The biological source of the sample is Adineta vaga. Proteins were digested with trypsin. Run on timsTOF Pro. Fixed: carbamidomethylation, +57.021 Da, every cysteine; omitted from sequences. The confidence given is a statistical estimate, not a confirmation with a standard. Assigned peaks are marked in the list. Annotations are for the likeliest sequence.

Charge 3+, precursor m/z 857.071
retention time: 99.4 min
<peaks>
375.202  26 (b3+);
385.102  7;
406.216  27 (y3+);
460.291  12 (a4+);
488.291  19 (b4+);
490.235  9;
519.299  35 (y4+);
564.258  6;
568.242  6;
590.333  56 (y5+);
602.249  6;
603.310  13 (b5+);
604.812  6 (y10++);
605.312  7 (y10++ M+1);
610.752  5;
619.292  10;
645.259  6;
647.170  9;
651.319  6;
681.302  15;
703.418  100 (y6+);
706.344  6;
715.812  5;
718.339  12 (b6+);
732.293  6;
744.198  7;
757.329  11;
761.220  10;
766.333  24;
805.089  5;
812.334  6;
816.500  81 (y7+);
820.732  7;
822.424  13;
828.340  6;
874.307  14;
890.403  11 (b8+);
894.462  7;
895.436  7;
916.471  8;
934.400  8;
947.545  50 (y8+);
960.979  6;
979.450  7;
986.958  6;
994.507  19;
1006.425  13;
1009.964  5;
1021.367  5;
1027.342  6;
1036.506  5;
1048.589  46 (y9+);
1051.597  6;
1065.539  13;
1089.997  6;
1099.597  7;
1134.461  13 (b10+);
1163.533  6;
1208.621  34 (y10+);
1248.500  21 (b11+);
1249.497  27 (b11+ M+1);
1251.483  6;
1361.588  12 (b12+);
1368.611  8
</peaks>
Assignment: LNFIDDGDDENLCTMIIALMQK [99%]
Calculated monoisotopic mass: 2568.1910 Da
Intensity explained: 63%
Observed mass: 2568.191 Da
Order not shown by the fragments: L1-F3, G7-D8, D9-E10, M20-K22